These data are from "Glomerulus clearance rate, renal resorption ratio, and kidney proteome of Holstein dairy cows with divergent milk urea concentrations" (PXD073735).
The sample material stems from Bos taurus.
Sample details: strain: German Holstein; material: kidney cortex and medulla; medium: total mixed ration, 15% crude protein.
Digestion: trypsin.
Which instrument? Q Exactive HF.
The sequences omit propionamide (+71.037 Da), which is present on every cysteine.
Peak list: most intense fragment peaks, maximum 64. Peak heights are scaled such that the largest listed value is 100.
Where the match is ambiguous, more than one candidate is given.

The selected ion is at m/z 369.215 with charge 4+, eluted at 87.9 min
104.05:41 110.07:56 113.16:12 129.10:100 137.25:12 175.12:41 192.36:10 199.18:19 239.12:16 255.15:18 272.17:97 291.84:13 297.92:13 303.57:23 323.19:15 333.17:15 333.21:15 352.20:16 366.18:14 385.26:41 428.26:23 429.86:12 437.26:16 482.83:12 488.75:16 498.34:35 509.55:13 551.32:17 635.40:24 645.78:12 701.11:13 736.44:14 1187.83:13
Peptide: MKIDIHTHILPR, 99%
Modified residues: none
Matched intensity: 62%
Bond coverage: 8 of 11
Taxon: Bos taurus
Order not shown by the fragments: M1-I3, D4-I5
Fragment annotation: y1 175.12 | y2 272.17 | y3 385.26 | y4 498.34 | y5 635.40 | y6 736.44 | y7 2+ 437.26 | y7 3+ 291.84 | y9 2+ 551.32 | b8 2+ 488.75 | y2-NH3 255.15 | y7-H2O 2+ 428.26 | int. HT 239.12 | int. IHT 352.20 | int. DIH 366.18 | M immonium 104.05 | H immonium 110.07